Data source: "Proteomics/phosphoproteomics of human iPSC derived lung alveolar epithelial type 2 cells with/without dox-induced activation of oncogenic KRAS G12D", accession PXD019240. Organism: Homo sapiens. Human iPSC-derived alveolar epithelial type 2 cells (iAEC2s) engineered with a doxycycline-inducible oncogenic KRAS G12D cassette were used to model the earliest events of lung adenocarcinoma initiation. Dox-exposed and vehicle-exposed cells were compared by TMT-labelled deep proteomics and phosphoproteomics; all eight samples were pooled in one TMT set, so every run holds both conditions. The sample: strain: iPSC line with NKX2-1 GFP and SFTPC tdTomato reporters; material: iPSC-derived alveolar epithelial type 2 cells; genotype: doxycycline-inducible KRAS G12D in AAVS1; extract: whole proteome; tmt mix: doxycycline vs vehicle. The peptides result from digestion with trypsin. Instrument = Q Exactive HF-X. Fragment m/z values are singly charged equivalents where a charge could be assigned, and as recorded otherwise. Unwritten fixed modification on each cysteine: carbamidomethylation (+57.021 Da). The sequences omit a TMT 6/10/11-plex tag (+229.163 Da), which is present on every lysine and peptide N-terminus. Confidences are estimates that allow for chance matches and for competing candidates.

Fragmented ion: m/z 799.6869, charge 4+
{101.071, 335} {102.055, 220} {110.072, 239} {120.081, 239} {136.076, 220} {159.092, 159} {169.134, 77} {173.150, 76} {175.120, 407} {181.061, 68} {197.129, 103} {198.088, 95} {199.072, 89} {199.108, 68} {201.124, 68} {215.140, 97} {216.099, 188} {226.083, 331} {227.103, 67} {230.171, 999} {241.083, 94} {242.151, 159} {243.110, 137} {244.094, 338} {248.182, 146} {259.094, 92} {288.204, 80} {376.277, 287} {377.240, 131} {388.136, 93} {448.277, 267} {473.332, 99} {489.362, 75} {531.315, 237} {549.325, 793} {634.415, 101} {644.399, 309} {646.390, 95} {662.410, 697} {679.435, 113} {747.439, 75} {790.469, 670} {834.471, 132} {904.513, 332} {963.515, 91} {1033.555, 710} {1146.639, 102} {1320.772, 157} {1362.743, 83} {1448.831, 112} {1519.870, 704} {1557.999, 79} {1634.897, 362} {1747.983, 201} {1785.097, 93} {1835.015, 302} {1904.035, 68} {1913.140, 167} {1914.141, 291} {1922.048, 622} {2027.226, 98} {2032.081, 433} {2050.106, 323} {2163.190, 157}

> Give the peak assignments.
175.120 -> y1 +R | 288.204 -> y2 +L | 646.390 -> y6 | 747.439 -> y7 +T | 834.471 -> y8 +S | 963.515 -> y9 +E | 1320.772 -> y10 +K | 1448.831 -> y11 +Q | 1519.870 -> y12 +A | 1634.897 -> y13 +D | 1747.983 -> y14 +L | 1835.015 -> y15 +S | 1922.048 -> y16 +S | 2050.106 -> y17 +Q | 2163.190 -> y18 +L | 377.240 -> b1 +F | 448.277 -> b2 +A | 549.325 -> b3 +T | 662.410 -> b4 +L | 790.469 -> b5 +Q | 904.513 -> b6 +N | 1033.555 -> b7 +E | 1146.639 -> b8 +L | 1904.035 -> y16-H2O | 2032.081 -> y17-H2O | 531.315 -> b3-H2O | 644.399 -> b4-H2O | 634.415 -> a4 | 197.129 -> int. TL-H2O | 198.088 -> int. QS-H2O | 201.124 -> int. SL | 215.140 -> int. TL | 216.099 -> int. QS | 226.083 -> int. NE-H2O | 242.151 -> int. LQ | 243.110 -> int. QN | 244.094 -> int. NE | 101.071 -> immonium Q | 102.055 -> immonium E | 120.081 -> immonium F | 230.171 -> whole tag

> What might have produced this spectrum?
1. FATLQNELQSSLDAQKESTGVTTLR, firm

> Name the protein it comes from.
Solute carrier family 53 member 1 (XPR1, Q9UBH6), residues 84 to 108.

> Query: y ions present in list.
y1, y2, y6, y7, y8, y9, y10, y11, y12, y13, y14, y15, y16, y17 and y18.